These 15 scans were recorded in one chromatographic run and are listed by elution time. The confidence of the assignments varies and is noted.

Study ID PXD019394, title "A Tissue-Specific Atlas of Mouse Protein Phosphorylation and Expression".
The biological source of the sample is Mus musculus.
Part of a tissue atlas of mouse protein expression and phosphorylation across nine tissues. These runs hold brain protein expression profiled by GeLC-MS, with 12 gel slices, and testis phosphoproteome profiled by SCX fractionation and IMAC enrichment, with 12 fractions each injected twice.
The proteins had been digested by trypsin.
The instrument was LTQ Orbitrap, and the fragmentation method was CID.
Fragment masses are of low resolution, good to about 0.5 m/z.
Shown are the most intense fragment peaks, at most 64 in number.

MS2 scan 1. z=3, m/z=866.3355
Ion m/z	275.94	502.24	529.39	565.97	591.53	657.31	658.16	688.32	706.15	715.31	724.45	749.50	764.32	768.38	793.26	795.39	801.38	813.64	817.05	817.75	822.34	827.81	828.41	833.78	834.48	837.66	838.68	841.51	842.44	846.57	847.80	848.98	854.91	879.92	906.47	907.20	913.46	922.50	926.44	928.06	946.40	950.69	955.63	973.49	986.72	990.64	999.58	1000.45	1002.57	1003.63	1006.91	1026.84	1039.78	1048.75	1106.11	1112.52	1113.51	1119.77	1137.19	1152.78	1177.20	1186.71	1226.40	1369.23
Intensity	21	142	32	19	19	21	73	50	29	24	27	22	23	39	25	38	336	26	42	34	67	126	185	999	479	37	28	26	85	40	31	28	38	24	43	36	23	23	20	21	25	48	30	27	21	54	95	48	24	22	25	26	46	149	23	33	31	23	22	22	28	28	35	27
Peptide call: SRDAVETNEKS(ph)NDS(ph)TDGEPEEK, probability 0.65; else SRDAVETNEKS(ph)NDST(ph)DGEPEEK, probability 0.25
Peak assignments under the best match:
| m/z | ion |
|---|---|
| 833.78 | precursor-H3PO4 3+ |
| 1048.75 | b18 2+ |
| 502.24 | y4 |
| 999.58 | b18-H3PO4 2+ |
| 658.16 | b6 |
| 688.32 | y6 |
| 906.47 | b16-H3PO4 2+ |
| 529.39 | b5 |
| 973.49 | y9-H3PO4 |
| 1002.57 | b9 |
| 749.50 | y13-H3PO4 2+ |
| 657.31 | b12-H3PO4 2+ |

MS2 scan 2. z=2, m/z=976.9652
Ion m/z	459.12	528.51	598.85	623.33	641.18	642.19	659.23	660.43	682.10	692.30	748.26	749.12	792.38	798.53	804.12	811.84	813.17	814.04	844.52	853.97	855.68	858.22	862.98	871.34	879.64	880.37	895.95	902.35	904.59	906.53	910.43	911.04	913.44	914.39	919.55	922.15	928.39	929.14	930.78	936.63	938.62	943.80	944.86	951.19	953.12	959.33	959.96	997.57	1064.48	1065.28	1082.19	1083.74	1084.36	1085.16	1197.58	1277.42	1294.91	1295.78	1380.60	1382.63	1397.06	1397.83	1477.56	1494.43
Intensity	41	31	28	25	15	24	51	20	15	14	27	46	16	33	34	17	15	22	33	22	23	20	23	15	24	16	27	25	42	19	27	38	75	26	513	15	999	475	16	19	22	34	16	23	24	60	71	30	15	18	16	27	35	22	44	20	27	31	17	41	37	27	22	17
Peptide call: TEEVLSPDGSPSKS(ph)PSKK, probability 0.45; else TEEVLSPDGS(ph)PSKSPSKK, probability 0.25; else TEEVLSPDGSPSKSPS(ph)KK, probability 0.20; else TEEVLSPDGSPS(ph)KSPSKK, probability 0.05
Peak assignments under the best match:
| m/z | ion |
|---|---|
| 659.23 | b6 |
| 1197.58 | y11 |
| 910.43 | b9-H2O |
| 660.43 | b6 iso1 |

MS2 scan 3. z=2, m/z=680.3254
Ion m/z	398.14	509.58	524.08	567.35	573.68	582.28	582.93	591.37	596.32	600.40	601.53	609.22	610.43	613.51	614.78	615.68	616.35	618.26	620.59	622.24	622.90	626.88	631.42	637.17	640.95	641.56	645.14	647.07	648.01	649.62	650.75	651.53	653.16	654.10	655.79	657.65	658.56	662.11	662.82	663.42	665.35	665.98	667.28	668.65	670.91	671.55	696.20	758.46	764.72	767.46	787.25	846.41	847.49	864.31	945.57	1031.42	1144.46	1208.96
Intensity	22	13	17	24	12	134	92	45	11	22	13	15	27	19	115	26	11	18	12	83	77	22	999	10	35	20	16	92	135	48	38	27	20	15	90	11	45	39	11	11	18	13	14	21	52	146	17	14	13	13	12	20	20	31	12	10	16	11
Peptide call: SKLS(ph)PS(ph)PSLRK, probability 0.85; else SKLS(ph)PSPS(ph)LRK, probability 0.10
Mods: phosphorylation on S4 and phosphorylation on S6; Precursor error: +0.2 ppm
Peak assignments under the best match:
| m/z | ion |
|---|---|
| 631.42 | precursor-H3PO4 2+ |
| 671.55 | precursor-H2O 2+ |
| 582.28 | y5-H2O |
| 662.11 | b6-H3PO4 |
| 864.31 | y7 |
| 398.14 | b4-H3PO4 |
| 600.40 | y5 |

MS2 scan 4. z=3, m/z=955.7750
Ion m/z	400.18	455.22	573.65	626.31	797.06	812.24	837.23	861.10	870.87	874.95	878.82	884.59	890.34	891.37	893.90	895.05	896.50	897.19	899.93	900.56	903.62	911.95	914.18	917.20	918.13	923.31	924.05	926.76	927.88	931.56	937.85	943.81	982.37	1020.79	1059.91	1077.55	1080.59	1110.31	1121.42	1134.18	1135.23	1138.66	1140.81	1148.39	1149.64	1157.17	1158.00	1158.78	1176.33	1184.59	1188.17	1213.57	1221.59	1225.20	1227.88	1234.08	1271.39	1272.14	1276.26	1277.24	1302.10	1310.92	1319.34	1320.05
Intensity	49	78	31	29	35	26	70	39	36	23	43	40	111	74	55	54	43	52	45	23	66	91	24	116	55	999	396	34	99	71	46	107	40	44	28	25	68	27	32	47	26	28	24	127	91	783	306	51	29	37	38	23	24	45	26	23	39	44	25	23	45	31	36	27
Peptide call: VKS(ph)GTPPRPGSVTNMQADEC(cam)TATPQR, probability 0.45; else VKSGT(ph)PPRPGSVTNMQADEC(cam)TATPQR, probability 0.40
Peak assignments under the best match:
| m/z | ion |
|---|---|
| 923.31 | precursor-H3PO4 3+ |
| 1157.17 | y21 2+ |
| 1148.39 | y10 |
| 917.20 | y25-NH3 3+ or y25-H2O 3+ |
| 890.34 | y25-H3PO4 3+ |
| 943.81 | b18-H2O 2+ or b18-NH3 2+ |
| 455.22 | b5-H3PO4 |
| 400.18 | y3 |
| 1134.18 | b22-H3PO4 2+ |
| 1184.59 | b23-H3PO4 2+ |
| 1059.91 | y19 2+ |
| 1077.55 | y9 |

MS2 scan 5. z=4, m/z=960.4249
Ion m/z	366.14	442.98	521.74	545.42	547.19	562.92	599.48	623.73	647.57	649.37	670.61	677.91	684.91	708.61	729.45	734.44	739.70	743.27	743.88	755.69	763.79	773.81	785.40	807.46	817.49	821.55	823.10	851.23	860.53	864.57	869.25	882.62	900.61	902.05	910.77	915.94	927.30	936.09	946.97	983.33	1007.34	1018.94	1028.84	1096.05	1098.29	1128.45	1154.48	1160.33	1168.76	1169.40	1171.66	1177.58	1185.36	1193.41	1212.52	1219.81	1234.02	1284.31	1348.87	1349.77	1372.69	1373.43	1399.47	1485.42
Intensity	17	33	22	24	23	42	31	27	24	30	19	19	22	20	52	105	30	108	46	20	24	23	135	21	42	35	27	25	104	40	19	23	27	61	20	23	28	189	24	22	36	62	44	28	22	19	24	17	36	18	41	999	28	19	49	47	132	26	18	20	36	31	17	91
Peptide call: GKQADVADQQTTELPAENGETENQS(ph)PASEEEKEAK, probability 0.70; else GKQADVADQQTTELPAENGETENQSPAS(ph)EEEKEAK, probability 0.20
Peak assignments under the best match:
| m/z | ion |
|---|---|
| 1177.58 | y21 2+ |
| 936.09 | precursor-H3PO4 4+ |
| 785.40 | b8 |
| 1234.02 | y22 2+ |
| 743.27 | b14 2+ |
| 734.44 | b14-H2O 2+ |
| 860.53 | y23-NH3 3+ or y23-H2O 3+ |
| 1485.42 | b14 |
| 1372.69 | b13 |
| 599.48 | b6 |
| 1185.36 | y22-H3PO4 2+ |

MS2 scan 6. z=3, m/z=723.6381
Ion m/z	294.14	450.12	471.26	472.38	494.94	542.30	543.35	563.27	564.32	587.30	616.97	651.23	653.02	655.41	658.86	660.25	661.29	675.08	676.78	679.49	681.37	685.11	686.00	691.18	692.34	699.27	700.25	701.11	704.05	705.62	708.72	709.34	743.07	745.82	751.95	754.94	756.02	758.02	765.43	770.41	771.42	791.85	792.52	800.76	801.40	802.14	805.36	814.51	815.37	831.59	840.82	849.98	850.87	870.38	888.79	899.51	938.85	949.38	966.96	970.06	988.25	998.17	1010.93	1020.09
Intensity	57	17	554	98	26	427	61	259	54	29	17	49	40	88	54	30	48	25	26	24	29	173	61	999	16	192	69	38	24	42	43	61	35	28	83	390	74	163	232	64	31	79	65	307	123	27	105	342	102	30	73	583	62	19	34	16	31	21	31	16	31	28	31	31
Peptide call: RHS(ph)SLPTES(ph)DEDIAPAQR, probability 0.60; else RHSS(ph)LPTES(ph)DEDIAPAQR, probability 0.20; else RHS(ph)SLPT(ph)ESDEDIAPAQR, probability 0.05; else RHSSLPT(ph)ES(ph)DEDIAPAQR, probability 0.05
Peak assignments under the best match:
| m/z | ion |
|---|---|
| 691.18 | precursor-H3PO4 3+ |
| 849.98 | b14 2+ |
| 471.26 | y4 |
| 542.30 | y5 |
| 754.94 | y13 2+ |
| 814.51 | b13 2+ |
| 800.76 | b14-H3PO4 2+ |
| 563.27 | b5-H3PO4 |
| 765.43 | b13-H3PO4 2+ |
| 758.02 | b12 2+ |
| 805.36 | b13-H2O 2+ |
| 472.38 | y4 iso1 |
| 655.41 | y6 |
| 770.41 | y7 |
| 543.35 | y5 iso1 |
| 294.14 | b2 |
| 564.32 | b5-H3PO4 iso1 |
| 651.23 | b11-H3PO4 2+ |
| 661.29 | b5 |
| 708.72 | b12-H3PO4 2+ |
| 771.42 | y7 iso1 |
| 899.51 | y8 |

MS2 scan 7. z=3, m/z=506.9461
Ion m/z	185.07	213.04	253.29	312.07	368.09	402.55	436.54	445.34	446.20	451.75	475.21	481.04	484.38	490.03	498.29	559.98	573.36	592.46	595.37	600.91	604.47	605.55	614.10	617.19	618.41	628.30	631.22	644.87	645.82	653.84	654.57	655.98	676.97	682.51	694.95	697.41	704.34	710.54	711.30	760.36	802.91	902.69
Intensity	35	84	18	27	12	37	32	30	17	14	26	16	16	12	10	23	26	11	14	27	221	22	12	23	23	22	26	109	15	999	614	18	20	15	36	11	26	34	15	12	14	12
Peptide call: VIVYRDGVGDGQLK, probability 0.99
Mods: none; Precursor error: -2.4 ppm
Peak assignments:
| m/z | ion |
|---|---|
| 653.84 | y12 2+ |
| 604.47 | y11 2+ |
| 644.87 | y12-H2O 2+ |
| 213.04 | b2 |
| 185.07 | a2 |
| 710.54 | y13 2+ |
| 312.07 | b3 |
| 475.21 | b4 |
| 631.22 | b5 |
| 617.19 | y6 |

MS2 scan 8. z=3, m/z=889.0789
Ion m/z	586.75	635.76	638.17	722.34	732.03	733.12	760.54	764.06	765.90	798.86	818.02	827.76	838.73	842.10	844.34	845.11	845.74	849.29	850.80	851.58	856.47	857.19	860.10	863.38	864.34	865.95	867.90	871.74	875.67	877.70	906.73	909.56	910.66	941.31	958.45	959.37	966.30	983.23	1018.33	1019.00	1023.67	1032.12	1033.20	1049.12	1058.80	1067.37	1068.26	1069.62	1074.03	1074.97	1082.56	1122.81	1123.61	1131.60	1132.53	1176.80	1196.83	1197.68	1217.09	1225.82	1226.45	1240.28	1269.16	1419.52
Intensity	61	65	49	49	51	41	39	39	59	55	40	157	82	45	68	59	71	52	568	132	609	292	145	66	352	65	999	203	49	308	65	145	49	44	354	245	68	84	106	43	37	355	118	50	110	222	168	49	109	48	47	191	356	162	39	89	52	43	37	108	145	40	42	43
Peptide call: TNGMQAFSQGLNEQQQHQS(ph)PVKK, probability 0.99
Mods: phosphorylation on S19; Precursor error: +1.2 ppm
Peak assignments:
| m/z | ion |
|---|---|
| 856.47 | precursor-H3PO4 3+ |
| 850.80 | y14 2+ |
| 1032.12 | y17 2+ |
| 958.45 | y16 2+ |
| 1067.37 | y18 2+ |
| 1122.81 | y19-H2O 2+ |
| 1131.60 | y19 2+ |
| 909.56 | y16-H3PO4 2+ |
| 1225.82 | y21 2+ |
| 1176.80 | y21-H3PO4 2+ |
| 983.23 | y17-H3PO4 2+ |
| 865.95 | y15-H3PO4 2+ |
| 1049.12 | b19-H3PO4 2+ |
| 1082.56 | y19-H3PO4 2+ |
| 818.02 | b15 2+ |

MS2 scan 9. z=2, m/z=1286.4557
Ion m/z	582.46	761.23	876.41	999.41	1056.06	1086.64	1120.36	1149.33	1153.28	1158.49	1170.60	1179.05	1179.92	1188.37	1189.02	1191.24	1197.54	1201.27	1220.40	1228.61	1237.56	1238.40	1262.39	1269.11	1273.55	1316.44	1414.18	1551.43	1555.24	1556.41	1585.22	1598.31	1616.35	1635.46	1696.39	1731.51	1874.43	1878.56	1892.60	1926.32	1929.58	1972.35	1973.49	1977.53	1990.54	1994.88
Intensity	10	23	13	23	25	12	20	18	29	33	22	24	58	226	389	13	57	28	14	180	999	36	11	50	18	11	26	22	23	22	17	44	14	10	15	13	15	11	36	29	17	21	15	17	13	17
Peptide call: HEAEDC(cam)KFS(ph)DDS(ph)DDDFVQPR, probability 0.90
Mods: carbamidomethylation on C6, phosphorylation on S9 and phosphorylation on S12; Precursor error: +1.3 ppm
Peak assignments:
| m/z | ion |
|---|---|
| 1237.56 | precursor-H3PO4 2+ |
| 1598.31 | b13-H3PO4 |
| 1892.60 | y15-H3PO4 |
| 1158.49 | y9 |
| 1153.28 | y18 2+ |
| 1926.32 | b15 |
| 1201.27 | b10-H3PO4 |
| 1414.18 | b11 |
| 1555.24 | y12 |
| 761.23 | y6 |
| 999.41 | b8-H2O |
| 1556.41 | y12 iso1 |
| 1972.35 | y15-H2O |
| 1696.39 | b13 |
| 1316.44 | b11-H3PO4 |

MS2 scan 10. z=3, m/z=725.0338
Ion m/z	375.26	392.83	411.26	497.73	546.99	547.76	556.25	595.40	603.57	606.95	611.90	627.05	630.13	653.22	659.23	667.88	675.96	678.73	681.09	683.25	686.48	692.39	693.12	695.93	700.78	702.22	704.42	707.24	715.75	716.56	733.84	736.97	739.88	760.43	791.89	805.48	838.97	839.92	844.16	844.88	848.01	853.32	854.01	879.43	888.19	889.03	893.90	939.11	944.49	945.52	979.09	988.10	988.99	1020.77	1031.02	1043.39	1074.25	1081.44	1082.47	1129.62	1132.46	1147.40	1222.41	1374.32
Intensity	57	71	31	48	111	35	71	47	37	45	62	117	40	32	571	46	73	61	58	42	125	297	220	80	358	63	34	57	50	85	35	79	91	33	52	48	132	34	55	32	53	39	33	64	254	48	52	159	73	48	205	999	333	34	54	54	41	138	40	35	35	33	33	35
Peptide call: VVSISSEHLEPIT(ph)PTKNNK, probability 0.80; else VVSISSEHLEPITPT(ph)KNNK, probability 0.15
Peak assignments under the best match:
| m/z | ion |
|---|---|
| 988.10 | y17 2+ |
| 692.39 | precursor-H3PO4 3+ |
| 888.19 | y15 2+ |
| 979.09 | y17-H2O 2+ |
| 939.11 | y17-H3PO4 2+ |
| 1081.44 | b10 |
| 838.97 | y15-H3PO4 2+ |
| 546.99 | y9 2+ |
| 944.49 | y16 2+ |
| 392.83 | y7-H3PO4 2+ |
| 702.22 | b7 |
| 497.73 | y9-H3PO4 2+ |
| 667.88 | y11 2+ |
| 683.25 | y6-H2O |
| 1082.47 | b10 iso1 |

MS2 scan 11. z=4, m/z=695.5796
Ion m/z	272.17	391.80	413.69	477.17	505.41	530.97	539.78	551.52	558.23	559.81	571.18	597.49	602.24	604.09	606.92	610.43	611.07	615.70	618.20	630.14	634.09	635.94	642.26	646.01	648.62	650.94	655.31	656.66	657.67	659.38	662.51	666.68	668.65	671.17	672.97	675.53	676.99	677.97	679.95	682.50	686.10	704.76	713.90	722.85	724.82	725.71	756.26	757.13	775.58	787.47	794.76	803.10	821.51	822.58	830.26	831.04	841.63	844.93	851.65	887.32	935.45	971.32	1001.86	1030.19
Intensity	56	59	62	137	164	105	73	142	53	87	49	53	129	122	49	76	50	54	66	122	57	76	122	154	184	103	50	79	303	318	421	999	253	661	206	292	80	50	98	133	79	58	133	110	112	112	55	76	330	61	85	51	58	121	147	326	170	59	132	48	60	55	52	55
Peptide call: SGISHSVTSDMQTIEQES(ph)PTLAKPR, probability 0.95
Mods: phosphorylation on S18; Precursor error: -0.1 ppm
Peak assignments:
| m/z | ion |
|---|---|
| 666.68 | b13 2+ |
| 671.17 | precursor-H3PO4 4+ |
| 775.58 | y13 2+ |
| 841.63 | y22 3+ |
| 713.90 | b14-H2O 2+ |
| 851.65 | b16 2+ or y8-H3PO4 |
| 604.09 | y10 2+ or y15 3+ |
| 642.26 | y16 3+ |
| 724.82 | y12 2+ |
| 722.85 | b14 2+ |
| 539.78 | y9 2+ |
| 787.47 | b15 2+ |
| 391.80 | y7 2+ |
| 272.17 | y2 |
| 971.32 | b10 |
| 615.70 | b12 2+ |

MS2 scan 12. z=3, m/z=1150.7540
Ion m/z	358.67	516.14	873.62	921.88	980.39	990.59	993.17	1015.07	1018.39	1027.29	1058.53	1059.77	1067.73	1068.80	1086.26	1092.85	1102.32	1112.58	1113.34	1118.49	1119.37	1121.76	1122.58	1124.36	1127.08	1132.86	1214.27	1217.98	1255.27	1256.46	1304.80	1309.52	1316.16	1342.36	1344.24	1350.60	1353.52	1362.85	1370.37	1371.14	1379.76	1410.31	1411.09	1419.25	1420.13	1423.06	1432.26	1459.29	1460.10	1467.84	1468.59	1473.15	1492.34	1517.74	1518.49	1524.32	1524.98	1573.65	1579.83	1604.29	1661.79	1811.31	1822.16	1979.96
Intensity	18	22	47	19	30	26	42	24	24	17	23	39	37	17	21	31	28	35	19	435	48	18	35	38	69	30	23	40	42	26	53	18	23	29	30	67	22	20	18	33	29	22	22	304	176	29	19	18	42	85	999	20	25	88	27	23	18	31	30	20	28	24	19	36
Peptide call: SAEEVPDDVDMEGNKES(ph)DDS(ph)DEEYDLTEK, probability 0.35; else SAEEVPDDVDMEGNKES(ph)DDSDEEYDLT(ph)EK, probability 0.15; else SAEEVPDDVDMEGNKESDDS(ph)DEEYDLT(ph)EK, probability 0.15; else SAEEVPDDVDMEGNKESDDS(ph)DEEY(ph)DLTEK, probability 0.10
Peak assignments under the best match:
| m/z | ion |
|---|---|
| 1118.49 | precursor-H3PO4 3+ |
| 1419.25 | y24-H3PO4 2+ or y23 2+ |
| 1517.74 | y25 2+ |
| 1467.84 | y24 2+ |
| 1304.80 | y21 2+ |
| 873.62 | b16 2+ |
| 1018.39 | y17-H3PO4 2+ |
| 1058.53 | y17-H2O 2+ |
| 516.14 | b5 |

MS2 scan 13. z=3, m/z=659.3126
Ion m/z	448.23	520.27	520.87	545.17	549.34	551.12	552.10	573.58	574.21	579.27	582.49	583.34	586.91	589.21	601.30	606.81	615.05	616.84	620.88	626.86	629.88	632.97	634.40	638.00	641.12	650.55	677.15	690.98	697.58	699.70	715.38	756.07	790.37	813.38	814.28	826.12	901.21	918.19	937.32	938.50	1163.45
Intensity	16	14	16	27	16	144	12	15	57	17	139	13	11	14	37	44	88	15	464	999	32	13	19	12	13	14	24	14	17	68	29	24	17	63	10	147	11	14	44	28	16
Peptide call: ASS(ph)PRPHPEFLQTLC(cam)R, probability 0.75; else AS(ph)SPRPHPEFLQTLC(cam)R, probability 0.20
Peak assignments under the best match:
| m/z | ion |
|---|---|
| 626.86 | precursor-H3PO4 3+ |
| 826.12 | y13 2+ |
| 551.12 | y13 3+ |
| 582.49 | y9 2+ |
| 813.38 | b7 |
| 606.81 | y14 3+ |
| 601.30 | b11-H3PO4 2+ |
| 715.38 | b7-H3PO4 |
| 756.07 | b13-H2O 2+ |
| 814.28 | b7 iso1 |

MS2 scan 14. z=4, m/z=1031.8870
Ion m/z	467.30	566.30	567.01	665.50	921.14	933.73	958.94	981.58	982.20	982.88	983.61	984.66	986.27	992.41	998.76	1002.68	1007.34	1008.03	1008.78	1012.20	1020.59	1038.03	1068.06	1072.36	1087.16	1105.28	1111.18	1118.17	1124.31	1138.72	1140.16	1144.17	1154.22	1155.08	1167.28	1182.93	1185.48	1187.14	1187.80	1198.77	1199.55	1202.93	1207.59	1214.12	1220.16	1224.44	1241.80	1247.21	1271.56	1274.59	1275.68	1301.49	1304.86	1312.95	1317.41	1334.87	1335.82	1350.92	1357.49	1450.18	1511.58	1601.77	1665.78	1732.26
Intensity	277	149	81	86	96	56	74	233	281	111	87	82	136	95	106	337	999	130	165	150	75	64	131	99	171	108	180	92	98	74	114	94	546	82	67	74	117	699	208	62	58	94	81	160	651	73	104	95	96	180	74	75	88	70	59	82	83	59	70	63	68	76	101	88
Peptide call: VLDEEGS(ph)EREFEEDS(ph)DEKEEEGDDDEEEVVYER, probability 0.99
Mods: phosphorylation on S7 and phosphorylation on S15; Precursor error: -1.8 ppm
Peak assignments:
| m/z | ion |
|---|---|
| 1007.34 | precursor-H3PO4 4+ |
| 1187.14 | b29 3+ |
| 1220.16 | b30 3+ |
| 1154.22 | b28 3+ |
| 467.30 | y3 |
| 1111.18 | b27 3+ |
| 1274.59 | b31 3+ |
| 566.30 | y4 |
| 1271.56 | b20 2+ |
| 1304.86 | y31 3+ or y21-NH3 2+ |
| 665.50 | y5 |
| 1335.82 | b21 2+ |
| 1224.44 | b10 |
| 1312.95 | y21 2+ |
| 1167.28 | y9 |

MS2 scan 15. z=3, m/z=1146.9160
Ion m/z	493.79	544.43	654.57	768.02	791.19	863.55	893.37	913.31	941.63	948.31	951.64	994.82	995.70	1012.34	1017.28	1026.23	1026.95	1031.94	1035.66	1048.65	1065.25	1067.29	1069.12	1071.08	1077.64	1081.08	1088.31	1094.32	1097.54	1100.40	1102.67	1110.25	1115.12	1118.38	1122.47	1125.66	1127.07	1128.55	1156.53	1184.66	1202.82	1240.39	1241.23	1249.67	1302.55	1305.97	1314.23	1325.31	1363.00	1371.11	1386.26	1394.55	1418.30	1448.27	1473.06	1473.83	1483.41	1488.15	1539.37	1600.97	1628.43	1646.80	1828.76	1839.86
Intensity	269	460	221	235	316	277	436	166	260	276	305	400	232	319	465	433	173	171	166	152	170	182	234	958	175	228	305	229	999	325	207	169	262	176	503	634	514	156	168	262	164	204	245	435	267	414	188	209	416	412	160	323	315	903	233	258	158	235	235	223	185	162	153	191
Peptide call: IDDLEKNIADLMTQAGVEELDPENKIPTAQK, probability 0.90
Mods: none; Precursor error: +0.8 ppm
Peak assignments:
| m/z | ion |
|---|---|
| 1071.08 | y29 3+ |
| 1448.27 | b26 2+ |
| 1125.66 | y10 |
| 544.43 | y5 |
| 1249.67 | y23 2+ |
| 1363.00 | y25 2+ |
| 1305.97 | y24 2+ |
| 994.82 | y27 3+ |
| 1100.40 | y20 2+ or b20 2+ |
| 1012.34 | b9 |
| 941.63 | b8 |
| 1488.15 | b27-NH3 2+ or b27-H2O 2+ |
| 1600.97 | b14 |
| 1240.39 | y11 or b11 |
| 1031.94 | b28 3+ |
| 1156.53 | y21 2+ |
| 1646.80 | b30 2+ |